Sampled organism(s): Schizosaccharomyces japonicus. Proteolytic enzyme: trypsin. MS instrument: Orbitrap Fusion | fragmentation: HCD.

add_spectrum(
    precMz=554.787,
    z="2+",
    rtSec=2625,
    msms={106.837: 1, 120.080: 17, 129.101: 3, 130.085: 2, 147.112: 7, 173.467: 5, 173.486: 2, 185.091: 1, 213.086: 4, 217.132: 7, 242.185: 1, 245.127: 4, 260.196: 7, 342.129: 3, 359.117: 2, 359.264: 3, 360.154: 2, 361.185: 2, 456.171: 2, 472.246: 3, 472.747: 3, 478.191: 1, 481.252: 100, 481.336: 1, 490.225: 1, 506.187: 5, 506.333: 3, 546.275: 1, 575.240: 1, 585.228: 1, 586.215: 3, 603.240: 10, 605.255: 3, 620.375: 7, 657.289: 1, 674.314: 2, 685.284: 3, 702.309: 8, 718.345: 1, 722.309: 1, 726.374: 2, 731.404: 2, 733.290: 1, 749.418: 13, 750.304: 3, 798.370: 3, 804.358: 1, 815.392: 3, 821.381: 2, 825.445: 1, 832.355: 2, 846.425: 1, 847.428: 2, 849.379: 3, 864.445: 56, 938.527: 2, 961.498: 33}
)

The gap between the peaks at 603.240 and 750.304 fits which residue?
Here the gap is 147.064, a match for phenylalanine (F) with its residue mass of 147.068.

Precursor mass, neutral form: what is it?
1107.559 Da, where the mass equals 2 times (m/z − 1.00728).

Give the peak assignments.
147.112 y1, 260.196 y2, 359.264 y3, 506.333 y4, 620.375 y5, 749.418 y6, 864.445 y7, 961.498 y8, 481.252 y8 2+, 245.127 b2, 360.154 b3, 603.240 b5, 750.304 b6, 849.379 b7, 129.101 y1-H2O, 130.085 y1-NH3, 242.185 y2-H2O, 731.404 y6-H2O, 472.246 y8-H2O 2+, 585.228 b5-H2O, 586.215 b5-NH3, 832.355 b7-NH3, 217.132 a2, 575.240 a5, 722.309 a6, 821.381 a7, 546.275 precursor-NH3 2+, 185.091 int. PD-CO, 213.086 int. PD, 342.129 int. PDE, 359.117 int. DEN, 361.185 int. NFV, 456.171 int. PDEN, 490.225 int. ENFV, 506.187 int. DENF, 702.309 int. PDENFV, 120.080 imm. F, 472.747 y8-H2O 2+ isotope

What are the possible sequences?
FPDENFVLK
Match confidence: confident

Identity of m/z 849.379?
m/z 849.379, ion b7, the first 7 residues (FPDENFV), charge 1+.